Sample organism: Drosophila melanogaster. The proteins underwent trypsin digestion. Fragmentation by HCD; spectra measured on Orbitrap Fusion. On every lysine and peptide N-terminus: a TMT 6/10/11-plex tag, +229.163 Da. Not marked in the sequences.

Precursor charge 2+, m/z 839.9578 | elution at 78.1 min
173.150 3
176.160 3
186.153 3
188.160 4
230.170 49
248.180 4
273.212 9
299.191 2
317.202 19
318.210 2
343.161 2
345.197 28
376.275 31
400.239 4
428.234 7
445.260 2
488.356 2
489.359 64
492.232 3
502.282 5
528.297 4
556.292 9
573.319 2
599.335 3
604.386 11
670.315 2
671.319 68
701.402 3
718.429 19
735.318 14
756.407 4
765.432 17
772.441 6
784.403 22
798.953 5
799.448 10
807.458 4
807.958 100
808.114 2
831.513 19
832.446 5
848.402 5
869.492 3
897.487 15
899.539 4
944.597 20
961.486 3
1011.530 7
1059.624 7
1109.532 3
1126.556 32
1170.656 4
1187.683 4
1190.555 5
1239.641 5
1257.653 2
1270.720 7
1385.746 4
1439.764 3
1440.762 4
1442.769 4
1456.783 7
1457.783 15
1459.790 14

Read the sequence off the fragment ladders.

The precursor, m/z 839.9578 with charge state 2+, has neutral mass 1677.901 Da.

From a start of water plus a proton (19.018), the y ions read from the C-terminal end:
y1 376.275: +357.257 = K(+229.16)
y2 489.359: +113.084 = L/I
y3 604.386: +115.027 = D
y4 718.429: +114.043 = N
y5 831.513: +113.084 = L/I
y6 944.597: +113.084 = L/I
y7 1059.624: +115.027 = D
y8 1187.683: +128.059 = Q
Whole peptide (MH+) minus the last y ion: 491.23 = perhaps D + M(+15.99), or M + M, after taking off the terminal +229.16 (order unknown)

b series, N-terminal residue first, counted from a proton (1.007):
b1 345.197: +344.190 = D with the terminal +229.16
b2 492.232: +147.035 = M(+15.99)
b4 735.318: +243.086 = perhaps D + Q, or E + N, or G + W (order unknown)
b5 848.402: +113.084 = L/I
b6 961.486: +113.084 = L/I
b8 1190.555: +229.069 = perhaps D + N (order unknown)
From the last b ion up to MH+ less water: 470.34 = perhaps K(+229.16) + L/I (order unknown)

The spectrum is assigned to DM(ox)QDILNDLK, calculated mass 1677.901 Da. The ladders do not distinguish L from I.

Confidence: very strong
Ion assignments: cleaved tag 230.170, a1+ 317.202, int LND 343.161, b1+ 345.197, y1+ 376.275, b2-CH4SO+ 428.234, y2+ 489.359, b2+ 492.232, b3-CH4SO+ 556.292, y3+ 604.386, b4-CH4SO+ 671.319, y4-NH3+ 701.402, y4+ 718.429, b4+ 735.318, b5-CH4SO+ 784.403, precursor-CH4SO++ 807.958, y5+ 831.513, b5+ 848.402, b6-CH4SO+ 897.487, y6+ 944.597, b6+ 961.486, b7-CH4SO+ 1011.530, y7+ 1059.624, b8-CH4SO+ 1126.556, y8-NH3+ 1170.656, y8+ 1187.683, b8+ 1190.555, b9-CH4SO+ 1239.641, y9-CH4SO+ 1270.720